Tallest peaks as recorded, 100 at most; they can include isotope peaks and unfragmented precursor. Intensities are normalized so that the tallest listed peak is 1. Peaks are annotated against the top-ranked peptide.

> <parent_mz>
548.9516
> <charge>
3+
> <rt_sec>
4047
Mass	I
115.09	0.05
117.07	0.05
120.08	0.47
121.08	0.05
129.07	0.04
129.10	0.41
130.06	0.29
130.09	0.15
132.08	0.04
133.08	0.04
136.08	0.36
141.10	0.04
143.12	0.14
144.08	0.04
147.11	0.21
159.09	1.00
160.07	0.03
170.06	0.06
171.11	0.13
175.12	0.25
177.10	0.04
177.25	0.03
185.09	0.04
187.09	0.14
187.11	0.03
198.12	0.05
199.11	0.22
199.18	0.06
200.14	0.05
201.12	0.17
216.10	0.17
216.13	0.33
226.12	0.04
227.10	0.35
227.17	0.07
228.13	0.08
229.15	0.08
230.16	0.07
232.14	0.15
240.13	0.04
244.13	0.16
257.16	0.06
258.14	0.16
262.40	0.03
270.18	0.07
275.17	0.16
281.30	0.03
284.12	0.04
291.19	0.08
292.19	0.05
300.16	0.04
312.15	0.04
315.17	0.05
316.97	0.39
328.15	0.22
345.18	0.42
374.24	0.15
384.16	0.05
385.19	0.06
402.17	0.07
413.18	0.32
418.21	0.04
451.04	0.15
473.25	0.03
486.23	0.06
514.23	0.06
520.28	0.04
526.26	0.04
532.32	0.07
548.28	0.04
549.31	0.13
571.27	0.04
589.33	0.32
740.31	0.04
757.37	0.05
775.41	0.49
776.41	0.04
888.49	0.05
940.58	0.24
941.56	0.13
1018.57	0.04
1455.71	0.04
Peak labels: 147.11 y1, 275.17 y2, 374.24 y3, 589.33 y5, 775.41 y6, 888.49 y7, 244.13 b2, 345.18 b3, 571.27 b5, 129.10 y1-H2O, 130.09 y1-NH3, 257.16 y2-H2O, 258.14 y2-NH3, 226.12 b2-H2O, 117.07 a1, 216.13 a2, 315.17 internal SQV, 328.15 internal TPE, 384.16 internal WSQ-H2O, 402.17 internal WSQ, 413.18 internal PEW, 514.23 internal TPEW, 159.09 immonium W, 776.41 y6 iso1
Proposed peptide: (cam)-SVTPEWIWSQVQK - 0.75

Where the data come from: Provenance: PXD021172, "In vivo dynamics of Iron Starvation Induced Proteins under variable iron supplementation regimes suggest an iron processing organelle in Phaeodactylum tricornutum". Biological source: Phaeodactylum tricornutum. Conditions of this sample: material: cells. Protein cleavage by trypsin. Which instrument? Q Exactive Plus.